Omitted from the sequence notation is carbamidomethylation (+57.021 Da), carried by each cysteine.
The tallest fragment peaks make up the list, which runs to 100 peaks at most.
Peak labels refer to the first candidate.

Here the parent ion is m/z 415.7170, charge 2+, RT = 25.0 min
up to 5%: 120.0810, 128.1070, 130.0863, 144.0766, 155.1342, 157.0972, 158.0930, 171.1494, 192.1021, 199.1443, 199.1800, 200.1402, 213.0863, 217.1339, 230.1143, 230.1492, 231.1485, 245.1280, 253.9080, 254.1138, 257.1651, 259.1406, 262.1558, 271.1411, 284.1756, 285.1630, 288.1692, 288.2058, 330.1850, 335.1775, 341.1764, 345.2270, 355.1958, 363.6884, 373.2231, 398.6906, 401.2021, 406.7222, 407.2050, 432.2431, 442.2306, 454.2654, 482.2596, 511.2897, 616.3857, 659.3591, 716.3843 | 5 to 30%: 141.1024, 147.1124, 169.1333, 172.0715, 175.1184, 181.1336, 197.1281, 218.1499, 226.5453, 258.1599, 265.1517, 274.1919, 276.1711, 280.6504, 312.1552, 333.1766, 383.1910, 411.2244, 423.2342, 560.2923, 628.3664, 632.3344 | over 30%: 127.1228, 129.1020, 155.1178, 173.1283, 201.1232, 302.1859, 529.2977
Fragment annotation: 175.1184 is y1 +R; 423.2342 is y3 +FT; 560.2923 is y4 +H; 280.6504 is y4^2+; 659.3591 is y5 +V; 330.1850 is y5^2+; 716.3843 is y6 +G; 172.0715 is b2 +NG; 271.1411 is b3 +V; 158.0930 is y1-NH3; 258.1599 is y2-H2O; 259.1406 is y2-NH3; 254.1138 is b3-NH3; 144.0766 is a2; 407.2050 is prec-NH3^2+; 120.0810 is immonium F
Candidate peptides:
* NGVHFTR - 85%
PTMs: none
Share of listed intensity explained: 13%
Bonds covered: 5 of 6
Protein match: CheY-like receiver domain-containing protein (Ferpe_1330, H9UD14)
Location: 59-65
Measured neutral mass: 829.419 Da
Peptide ends: one end was not made by the enzyme
Residues the ladder does not order: F5-T6

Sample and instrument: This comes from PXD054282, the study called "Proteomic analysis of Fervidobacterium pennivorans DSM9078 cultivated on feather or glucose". Biological source: Fervidobacterium pennivorans DSM 9078. The sample: strain: DSM 9078; genome: CP003260. Cleavage enzyme: trypsin. The mass spectrometer was Orbitrap Exploris 480.